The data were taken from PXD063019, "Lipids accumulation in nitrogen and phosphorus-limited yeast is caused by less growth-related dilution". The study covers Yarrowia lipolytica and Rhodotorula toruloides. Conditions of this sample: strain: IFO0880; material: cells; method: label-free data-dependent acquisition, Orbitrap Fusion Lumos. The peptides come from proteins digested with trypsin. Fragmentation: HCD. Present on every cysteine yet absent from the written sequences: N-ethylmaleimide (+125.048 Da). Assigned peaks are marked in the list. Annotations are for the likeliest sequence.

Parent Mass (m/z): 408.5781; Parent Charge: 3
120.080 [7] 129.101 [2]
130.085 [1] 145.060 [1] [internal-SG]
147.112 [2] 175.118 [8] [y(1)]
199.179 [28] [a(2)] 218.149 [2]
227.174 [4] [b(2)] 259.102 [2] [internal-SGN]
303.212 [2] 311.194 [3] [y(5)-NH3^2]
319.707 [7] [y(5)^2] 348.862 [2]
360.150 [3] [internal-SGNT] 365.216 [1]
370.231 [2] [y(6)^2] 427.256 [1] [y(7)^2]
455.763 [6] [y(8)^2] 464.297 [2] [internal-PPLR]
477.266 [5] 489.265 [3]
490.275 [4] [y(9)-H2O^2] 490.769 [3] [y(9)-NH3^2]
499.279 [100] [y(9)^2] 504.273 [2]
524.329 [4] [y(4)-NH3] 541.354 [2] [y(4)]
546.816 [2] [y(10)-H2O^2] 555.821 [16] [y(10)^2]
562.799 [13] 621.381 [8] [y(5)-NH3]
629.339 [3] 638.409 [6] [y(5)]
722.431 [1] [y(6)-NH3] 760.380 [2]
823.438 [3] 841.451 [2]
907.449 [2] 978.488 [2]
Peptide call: LISGNTPPLRR
Assignment confidence: 99%
Modifications: none; Molecular formula: C53H94N18O15; Calculated mass: 1222.7146 Da; Precursor error: -1.7 ppm; Intensity explained: 80%; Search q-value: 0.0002; Cleavage: one end was not made by the enzyme; Order taken from the database: P8-R10